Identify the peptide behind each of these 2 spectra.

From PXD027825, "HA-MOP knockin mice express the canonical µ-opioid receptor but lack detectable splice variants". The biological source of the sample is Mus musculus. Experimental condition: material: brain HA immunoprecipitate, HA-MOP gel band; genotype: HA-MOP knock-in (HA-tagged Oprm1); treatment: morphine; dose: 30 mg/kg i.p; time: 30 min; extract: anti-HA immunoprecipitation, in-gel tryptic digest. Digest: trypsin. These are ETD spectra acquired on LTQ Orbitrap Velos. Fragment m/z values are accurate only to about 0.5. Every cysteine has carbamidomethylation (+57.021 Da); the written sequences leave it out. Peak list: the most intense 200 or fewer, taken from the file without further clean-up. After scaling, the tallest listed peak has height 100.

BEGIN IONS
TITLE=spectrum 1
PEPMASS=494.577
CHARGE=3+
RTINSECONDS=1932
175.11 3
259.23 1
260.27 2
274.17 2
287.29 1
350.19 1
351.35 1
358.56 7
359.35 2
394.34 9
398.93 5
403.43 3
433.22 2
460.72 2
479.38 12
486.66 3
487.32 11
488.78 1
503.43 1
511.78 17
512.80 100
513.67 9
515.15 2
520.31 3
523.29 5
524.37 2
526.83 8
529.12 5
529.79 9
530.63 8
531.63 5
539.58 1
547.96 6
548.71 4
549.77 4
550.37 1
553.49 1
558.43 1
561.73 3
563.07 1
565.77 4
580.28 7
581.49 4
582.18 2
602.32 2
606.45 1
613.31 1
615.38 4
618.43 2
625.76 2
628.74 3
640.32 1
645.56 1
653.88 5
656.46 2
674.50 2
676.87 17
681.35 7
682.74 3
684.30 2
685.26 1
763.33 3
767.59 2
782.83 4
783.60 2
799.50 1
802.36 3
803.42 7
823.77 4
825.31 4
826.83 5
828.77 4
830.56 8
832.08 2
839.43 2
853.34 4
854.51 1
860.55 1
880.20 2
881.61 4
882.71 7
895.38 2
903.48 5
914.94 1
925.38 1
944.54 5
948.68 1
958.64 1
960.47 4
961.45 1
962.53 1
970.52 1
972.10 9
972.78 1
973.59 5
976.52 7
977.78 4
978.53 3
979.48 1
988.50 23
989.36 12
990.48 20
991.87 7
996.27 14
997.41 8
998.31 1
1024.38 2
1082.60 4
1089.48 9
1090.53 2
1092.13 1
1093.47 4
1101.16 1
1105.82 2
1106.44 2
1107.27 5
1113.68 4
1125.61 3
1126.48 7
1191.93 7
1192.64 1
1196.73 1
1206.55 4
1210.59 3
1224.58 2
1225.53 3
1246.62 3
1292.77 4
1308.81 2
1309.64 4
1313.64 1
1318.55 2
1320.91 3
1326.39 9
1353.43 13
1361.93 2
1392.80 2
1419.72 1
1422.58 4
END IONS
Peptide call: M(ox)KTEGTTVDEVQK
Confidence: 0.90
Protein: Complement component C8 alpha chain (C8a, Q8K182); Stretches of unproven order: M1-T3, T7-D9, E10-Q12
Fragment assignments:
c3+ 394.34
z4+ 487.32
c4+ 523.29
c5+ 580.28
c12++ 676.87
c6+ 681.35
z7+ 802.36
z8+ 903.48
z9+ 960.47
c9+ 996.27
z10+ 1089.48

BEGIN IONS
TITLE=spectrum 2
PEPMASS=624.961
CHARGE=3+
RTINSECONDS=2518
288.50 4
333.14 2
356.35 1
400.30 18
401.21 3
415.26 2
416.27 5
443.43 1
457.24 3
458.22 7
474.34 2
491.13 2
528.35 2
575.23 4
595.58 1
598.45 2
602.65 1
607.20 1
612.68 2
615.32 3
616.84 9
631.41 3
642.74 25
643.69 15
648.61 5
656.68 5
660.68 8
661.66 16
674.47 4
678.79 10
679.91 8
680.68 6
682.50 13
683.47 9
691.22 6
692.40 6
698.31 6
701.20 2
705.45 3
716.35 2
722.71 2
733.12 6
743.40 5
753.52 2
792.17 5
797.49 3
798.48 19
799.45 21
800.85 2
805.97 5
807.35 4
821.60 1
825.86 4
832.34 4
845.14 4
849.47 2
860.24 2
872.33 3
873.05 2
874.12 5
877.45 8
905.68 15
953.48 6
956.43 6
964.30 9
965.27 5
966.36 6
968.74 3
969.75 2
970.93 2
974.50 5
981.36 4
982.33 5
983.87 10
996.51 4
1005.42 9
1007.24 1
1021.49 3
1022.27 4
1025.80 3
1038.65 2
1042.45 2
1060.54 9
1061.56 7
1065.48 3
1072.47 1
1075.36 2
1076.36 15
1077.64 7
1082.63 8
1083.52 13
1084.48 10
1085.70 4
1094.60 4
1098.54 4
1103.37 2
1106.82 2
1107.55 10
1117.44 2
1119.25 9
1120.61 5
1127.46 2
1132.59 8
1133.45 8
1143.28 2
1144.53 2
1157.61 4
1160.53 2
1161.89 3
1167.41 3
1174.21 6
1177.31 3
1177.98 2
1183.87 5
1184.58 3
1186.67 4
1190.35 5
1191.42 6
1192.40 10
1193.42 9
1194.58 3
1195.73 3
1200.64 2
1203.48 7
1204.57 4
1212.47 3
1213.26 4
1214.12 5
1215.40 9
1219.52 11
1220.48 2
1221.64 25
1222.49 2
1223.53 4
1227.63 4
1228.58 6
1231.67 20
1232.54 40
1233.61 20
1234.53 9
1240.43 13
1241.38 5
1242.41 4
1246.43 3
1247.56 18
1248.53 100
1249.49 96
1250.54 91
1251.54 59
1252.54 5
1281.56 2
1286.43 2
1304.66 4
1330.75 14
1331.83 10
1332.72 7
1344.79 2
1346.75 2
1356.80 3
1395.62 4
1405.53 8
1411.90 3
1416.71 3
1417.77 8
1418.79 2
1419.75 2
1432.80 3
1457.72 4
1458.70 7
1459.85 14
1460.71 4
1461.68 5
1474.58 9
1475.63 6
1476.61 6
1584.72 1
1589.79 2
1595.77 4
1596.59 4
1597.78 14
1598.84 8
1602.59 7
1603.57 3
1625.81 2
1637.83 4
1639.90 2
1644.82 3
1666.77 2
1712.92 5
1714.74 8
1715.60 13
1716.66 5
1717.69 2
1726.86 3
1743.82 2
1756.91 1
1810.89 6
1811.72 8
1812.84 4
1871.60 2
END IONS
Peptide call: NM(ox)HQM(ox)TDGLDKPGQIR
Confidence: 0.90
Stretches of unproven order: N1-M2, H3-Q4, M5-T6, D7-G8, L9-D10, K11-P12, Q14-I15
Fragment assignments:
z3+ 400.30
z6+ 682.50
z14++ 798.48
c8+ 964.30
z10+ 1082.63
c10+ 1192.40
z12+ 1330.75
c12+ 1417.77
c13+ 1474.58
c15+ 1715.60